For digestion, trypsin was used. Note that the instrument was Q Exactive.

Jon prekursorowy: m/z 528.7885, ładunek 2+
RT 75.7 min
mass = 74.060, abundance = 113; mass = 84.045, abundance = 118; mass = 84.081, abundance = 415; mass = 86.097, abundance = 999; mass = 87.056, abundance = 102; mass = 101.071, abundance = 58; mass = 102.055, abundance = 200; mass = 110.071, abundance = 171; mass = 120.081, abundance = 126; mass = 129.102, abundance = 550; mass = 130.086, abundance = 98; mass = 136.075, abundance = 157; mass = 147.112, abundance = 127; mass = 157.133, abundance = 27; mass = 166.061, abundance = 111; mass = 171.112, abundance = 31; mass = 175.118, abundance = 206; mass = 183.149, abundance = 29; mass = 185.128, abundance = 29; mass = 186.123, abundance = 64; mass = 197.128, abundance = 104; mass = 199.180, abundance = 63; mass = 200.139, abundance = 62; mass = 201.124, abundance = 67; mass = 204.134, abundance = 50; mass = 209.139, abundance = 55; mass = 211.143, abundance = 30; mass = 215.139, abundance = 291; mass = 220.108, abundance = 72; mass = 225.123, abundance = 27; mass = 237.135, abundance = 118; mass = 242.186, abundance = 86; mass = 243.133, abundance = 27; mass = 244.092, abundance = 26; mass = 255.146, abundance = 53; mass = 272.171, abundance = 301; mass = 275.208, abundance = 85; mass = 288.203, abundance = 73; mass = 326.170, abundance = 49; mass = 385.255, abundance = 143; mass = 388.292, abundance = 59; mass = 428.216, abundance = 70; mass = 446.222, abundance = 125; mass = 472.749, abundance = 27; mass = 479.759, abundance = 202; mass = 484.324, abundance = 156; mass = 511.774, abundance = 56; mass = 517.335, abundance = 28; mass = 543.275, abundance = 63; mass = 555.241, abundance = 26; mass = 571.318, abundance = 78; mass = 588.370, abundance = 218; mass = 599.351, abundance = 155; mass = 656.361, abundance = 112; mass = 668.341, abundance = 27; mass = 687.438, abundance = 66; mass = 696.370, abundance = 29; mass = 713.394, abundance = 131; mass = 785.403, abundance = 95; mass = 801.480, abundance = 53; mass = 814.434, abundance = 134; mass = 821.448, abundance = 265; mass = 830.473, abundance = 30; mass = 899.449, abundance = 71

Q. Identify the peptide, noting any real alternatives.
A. ELTNDVIPR (near certain)

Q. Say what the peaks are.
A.
74.060 imm(T)
84.045 imm(E-18)
86.097 imm(L/I)
87.056 imm(N)
102.055 a1
175.118 y1
215.139 a2
225.123 b2-18
243.133 b2
255.146 y2-17
272.171 y2
326.170 b3-18
385.255 y3
484.324 y4
555.241 b5-18
599.351 y5
696.370 y6-17
713.394 y6
785.403 b7
814.434 y7

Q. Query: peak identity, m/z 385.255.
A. The ion y3 accounts for m/z 385.255: the last 3 residues (IPR), charge 1+.

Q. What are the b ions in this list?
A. b2 and b7.